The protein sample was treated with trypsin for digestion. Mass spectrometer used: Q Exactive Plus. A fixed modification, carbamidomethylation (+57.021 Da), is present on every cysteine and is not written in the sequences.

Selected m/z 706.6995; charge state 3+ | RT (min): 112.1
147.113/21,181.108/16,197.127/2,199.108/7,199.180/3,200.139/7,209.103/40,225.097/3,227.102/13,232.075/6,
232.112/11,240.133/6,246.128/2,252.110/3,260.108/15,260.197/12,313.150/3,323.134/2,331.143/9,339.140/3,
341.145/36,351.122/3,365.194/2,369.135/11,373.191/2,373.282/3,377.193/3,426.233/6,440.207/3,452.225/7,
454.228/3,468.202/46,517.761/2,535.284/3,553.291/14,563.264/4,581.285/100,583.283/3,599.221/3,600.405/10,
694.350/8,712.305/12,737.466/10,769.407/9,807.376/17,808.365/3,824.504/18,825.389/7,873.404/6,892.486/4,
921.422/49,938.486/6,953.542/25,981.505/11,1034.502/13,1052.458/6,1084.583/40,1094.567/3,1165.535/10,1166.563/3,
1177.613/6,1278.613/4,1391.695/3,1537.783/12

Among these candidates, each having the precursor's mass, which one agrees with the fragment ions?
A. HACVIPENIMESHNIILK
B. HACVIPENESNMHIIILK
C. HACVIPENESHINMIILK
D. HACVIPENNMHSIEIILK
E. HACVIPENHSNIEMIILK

A; HACVIPENIMESHNIILK. Matching b and y ions: 21 for A, 12 for B, 12 for C, 12 for D and 12 for E.

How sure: 0.99
Peaks accounted for:
147.113: y1
181.108: a2
199.108: internal PE-CO
209.103: b2
225.097: internal SH
227.102: internal PE
232.075: internal AC
232.112: internal CV-CO
252.110: internal HN
260.108: internal CV
260.197: y2
331.143: internal ACV
339.140: internal SHN
341.145: a3
351.122: b3-H2O
365.194: internal HNI
369.135: b3
373.191: internal CVI
373.282: y3
440.207: a4
452.225: internal SHNI
454.228: internal IPEN
468.202: b4
517.761: b9^2+
553.291: a5
581.285: b5
583.283: b10^2+
600.405: y5
737.466: y6
769.407: y13^2+
807.376: b7
808.365: b14-NH3^2+
824.504: y7
873.404: b15^2+
921.422: b8
953.542: y8
1034.502: b9
1084.583: y9
1165.535: b10
1537.783: y13